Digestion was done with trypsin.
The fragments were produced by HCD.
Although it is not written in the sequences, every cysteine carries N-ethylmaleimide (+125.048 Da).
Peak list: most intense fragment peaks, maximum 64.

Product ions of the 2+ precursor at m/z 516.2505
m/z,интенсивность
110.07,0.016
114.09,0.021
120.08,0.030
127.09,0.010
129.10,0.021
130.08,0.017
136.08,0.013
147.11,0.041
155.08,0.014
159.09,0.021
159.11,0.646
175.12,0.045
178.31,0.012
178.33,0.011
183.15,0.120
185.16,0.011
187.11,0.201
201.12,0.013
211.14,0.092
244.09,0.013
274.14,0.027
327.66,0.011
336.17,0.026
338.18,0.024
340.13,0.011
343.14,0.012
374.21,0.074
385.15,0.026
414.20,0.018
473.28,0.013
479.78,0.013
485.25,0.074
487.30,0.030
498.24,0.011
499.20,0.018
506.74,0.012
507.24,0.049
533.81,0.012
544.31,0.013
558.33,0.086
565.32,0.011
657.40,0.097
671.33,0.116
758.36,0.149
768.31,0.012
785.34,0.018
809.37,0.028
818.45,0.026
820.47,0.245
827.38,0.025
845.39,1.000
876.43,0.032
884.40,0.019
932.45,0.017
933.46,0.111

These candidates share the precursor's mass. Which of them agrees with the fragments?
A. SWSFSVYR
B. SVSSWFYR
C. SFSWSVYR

Answer B: SVSSWFYR. For the b and y ions, the match counts are 2 for A, 9 for B and 2 for C.

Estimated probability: 0.99
Peak assignments:
mz,ion
175.12,y1
338.18,y2
485.25,y3
671.33,y4
336.17,y4(2+)
758.36,y5
845.39,y6
187.11,b2
274.14,b3
327.66,y4-NH3(2+)
827.38,y6-H2O
414.20,y6-H2O(2+)
159.11,a2
507.24,precursor-H2O(2+)
120.08,imm F
136.08,imm Y
159.09,imm W